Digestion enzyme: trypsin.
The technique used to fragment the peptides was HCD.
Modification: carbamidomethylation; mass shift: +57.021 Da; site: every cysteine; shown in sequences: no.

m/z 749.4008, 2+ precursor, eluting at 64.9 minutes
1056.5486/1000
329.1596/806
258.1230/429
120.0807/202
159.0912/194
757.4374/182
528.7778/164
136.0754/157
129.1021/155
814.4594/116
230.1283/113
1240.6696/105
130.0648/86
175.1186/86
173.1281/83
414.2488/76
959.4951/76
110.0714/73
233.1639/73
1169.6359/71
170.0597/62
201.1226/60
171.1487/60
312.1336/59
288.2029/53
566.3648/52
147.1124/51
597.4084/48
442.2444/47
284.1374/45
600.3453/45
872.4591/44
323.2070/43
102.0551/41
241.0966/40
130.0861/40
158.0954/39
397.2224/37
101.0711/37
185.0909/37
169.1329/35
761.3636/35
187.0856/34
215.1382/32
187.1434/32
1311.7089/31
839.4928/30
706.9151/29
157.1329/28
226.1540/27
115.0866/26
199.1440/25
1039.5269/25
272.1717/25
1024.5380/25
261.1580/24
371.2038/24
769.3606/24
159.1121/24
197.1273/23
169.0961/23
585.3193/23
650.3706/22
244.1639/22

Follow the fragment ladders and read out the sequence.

For the precursor at m/z 749.4008 in charge state 2+, the neutral mass is 1496.787 Da.

Reading from the C-terminal end, the y series starts at water plus a proton (19.018):
y1 175.1186: +156.1008 = R
y2 288.2029: +113.0843 = L/I
y? 597.4084: +309.2055 = a gap, not read here
y? 757.4374: +160.0290 = C(+57.02)
y? 872.4591: +115.0217 = D
y? 959.4951: +87.0360 = S
y? 1056.5486: +97.0535 = P
y? 1169.6359: +113.0873 = L/I
y? 1240.6696: +71.0337 = A
y? 1311.7089: +71.0393 = A
From the final y ion to the full peptide (MH+): 186.09 = W

b ladder, read from the N-terminal end, beginning with a proton (1.007):
b2 258.1230: +257.1157 = a gap that may be A + W, or E + Q (this step gives no order)
b3 329.1596: +71.0366 = A
b4 442.2444: +113.0848 = L/I

Sequence with mass gaps: WAALPSDC<gap 309.2055>LR. L is written for L/I.

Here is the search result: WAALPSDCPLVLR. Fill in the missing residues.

- PLV: calculated 309.205, observed 309.2055
The whole peptide comes to 1496.781 Da, against 1496.787 measured.

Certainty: very high, 99%
Peaks accounted for:
159.0912,immonium W
175.1186,y1
185.0909,internal-PS
230.1283,a2
258.1230,b2
288.2029,y2
329.1596,b3
414.2488,a4
442.2444,b4
528.7778,y9^2
585.3193,y10^2
597.4084,y5
757.4374,y6
872.4591,y7
959.4951,y8
1039.5269,y9-17
1056.5486,y9
1169.6359,y10
1240.6696,y11
1311.7089,y12